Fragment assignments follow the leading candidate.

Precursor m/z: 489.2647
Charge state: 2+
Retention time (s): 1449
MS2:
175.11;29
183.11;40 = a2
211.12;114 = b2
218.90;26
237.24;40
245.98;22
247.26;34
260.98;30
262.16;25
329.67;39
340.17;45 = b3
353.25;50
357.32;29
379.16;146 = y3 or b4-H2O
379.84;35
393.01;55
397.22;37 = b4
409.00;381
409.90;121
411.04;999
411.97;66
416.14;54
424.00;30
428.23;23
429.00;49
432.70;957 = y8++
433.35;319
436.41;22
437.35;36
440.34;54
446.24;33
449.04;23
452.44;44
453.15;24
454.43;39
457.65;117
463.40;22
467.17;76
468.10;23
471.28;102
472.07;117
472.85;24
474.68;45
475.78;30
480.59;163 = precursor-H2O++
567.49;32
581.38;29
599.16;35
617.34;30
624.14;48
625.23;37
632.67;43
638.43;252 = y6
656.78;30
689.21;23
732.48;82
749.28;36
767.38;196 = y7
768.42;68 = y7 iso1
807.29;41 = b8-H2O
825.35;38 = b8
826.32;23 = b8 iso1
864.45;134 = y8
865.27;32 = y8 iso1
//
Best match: LPEGTTPEK(+6)
Conf.: firm
Other candidates: none
Modifications: a heavy SILAC label on K9
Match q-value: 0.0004
Protein match: Serotransferrin (Tf, Q921I1)
Protein's organism: Mus musculus
Residues the ladder does not order: T5-E8

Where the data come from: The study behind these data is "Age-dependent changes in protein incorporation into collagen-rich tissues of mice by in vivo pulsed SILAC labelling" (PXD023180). Taxonomy: Mus musculus. Sample conditions: treatment: pulsed SILAC heavy lysine diet. Proteolytic enzyme: trypsin. The fragments were produced by CID. Low-resolution MS/MS; allow 0.5 m/z on fragment masses.